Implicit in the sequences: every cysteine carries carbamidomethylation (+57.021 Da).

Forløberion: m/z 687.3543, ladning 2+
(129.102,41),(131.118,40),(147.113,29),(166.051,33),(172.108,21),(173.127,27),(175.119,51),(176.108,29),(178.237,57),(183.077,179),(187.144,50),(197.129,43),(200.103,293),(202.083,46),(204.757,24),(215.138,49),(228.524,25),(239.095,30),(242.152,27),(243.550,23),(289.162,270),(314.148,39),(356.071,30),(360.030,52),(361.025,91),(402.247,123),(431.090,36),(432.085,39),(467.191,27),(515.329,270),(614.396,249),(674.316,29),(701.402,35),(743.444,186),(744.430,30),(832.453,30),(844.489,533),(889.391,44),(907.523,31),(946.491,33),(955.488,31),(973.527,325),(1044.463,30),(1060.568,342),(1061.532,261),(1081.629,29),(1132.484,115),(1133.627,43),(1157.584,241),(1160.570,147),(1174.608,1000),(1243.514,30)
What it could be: {"AQNSETEVLIGGR": "99%"}
Modified residues: none
Formula: C56H96N18O22
Intensity explained: 71%
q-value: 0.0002
Protein: Uncharacterized protein LOC113491729 (LOC113491729, A0A7E5V8R3)
Location: 105-117
Species: Trichoplusia ni
Peak annotations: 175.119 y1, 289.162 y3, 402.247 y4, 515.329 y5, 614.396 y6, 743.444 y7, 844.489 y8, 973.527 y9, 1060.568 y10, 1174.608 y11, 200.103 b2, 314.148 b3, 1157.584 y11-NH3, 183.077 b2-NH3, 172.108 a2, 202.083 int NS

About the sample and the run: The study covers Spodoptera frugiperda and Trichoplusia ni. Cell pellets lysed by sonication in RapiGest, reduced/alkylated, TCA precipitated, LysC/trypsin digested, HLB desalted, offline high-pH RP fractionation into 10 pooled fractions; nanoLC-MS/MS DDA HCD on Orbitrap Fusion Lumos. The sample: strain: High Five; material: cells; extract: tryptic peptides, high pH reversed-phase prefractionated; method: MaxQuant Andromeda peak list, HCD FTMS. The protein sample was treated with trypsin for digestion. These are deconvoluted peaks, so an ion of higher charge, the precursor included, can appear at its 1+ m/z.